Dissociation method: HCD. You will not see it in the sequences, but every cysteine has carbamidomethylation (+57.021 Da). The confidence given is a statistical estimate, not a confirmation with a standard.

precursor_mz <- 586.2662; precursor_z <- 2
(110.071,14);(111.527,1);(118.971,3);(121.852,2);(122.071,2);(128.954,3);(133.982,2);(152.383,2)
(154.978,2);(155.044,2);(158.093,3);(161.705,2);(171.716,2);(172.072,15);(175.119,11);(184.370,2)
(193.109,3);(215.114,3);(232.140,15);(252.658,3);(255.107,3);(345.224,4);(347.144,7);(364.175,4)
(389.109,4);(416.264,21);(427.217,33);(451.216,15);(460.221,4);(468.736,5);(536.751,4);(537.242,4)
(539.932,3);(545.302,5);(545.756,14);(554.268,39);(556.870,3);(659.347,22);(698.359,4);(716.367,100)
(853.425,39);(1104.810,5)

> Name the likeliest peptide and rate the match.
GNM[+15.9949]HGNEALGR - firm

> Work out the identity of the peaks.
716.367: y7
853.425: y8
554.268: prec-CH4SO++
427.217: y8++
659.347: y6
416.264: y4
172.072: b2
232.140: y2
110.071: immonium H
175.119: y1
545.302: y5
698.359: y7-H2O
345.224: y3
158.093: y1-NH3
215.114: y2-NH3
255.107: b3-CH4SO
155.044: b2-NH3

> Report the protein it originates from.
Carboxypeptidase N catalytic chain (CPN1, P15169), residues 83 to 93.